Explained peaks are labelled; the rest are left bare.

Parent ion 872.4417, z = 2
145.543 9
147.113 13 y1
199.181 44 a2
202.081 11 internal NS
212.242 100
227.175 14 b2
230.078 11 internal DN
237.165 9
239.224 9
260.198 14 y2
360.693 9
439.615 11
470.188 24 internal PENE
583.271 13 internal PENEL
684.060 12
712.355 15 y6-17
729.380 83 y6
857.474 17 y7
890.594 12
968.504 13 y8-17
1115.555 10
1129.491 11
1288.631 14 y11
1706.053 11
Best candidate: IIDNSSEQKPENELK
Assignment confidence: high
Calculated mass: 1742.8687 Da | Explained intensity: 58% | Bonds covered: 6 of 14 | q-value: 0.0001 | Protein's organism: Homo sapiens | Measured neutral mass: 1742.869 Da | Residues whose order the peaks leave open: D3-N4, S5-Q8, P10-E13

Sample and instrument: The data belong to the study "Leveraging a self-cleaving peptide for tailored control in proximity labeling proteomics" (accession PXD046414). Biological source: Homo sapiens. The sample: material: cells; extract: streptavidin pull-down of biotinylated proteins. The proteins were cleaved with trypsin. MS instrument: Q Exactive HF. Fragment peaks have been charge-reduced to 1+ wherever their charge could be determined.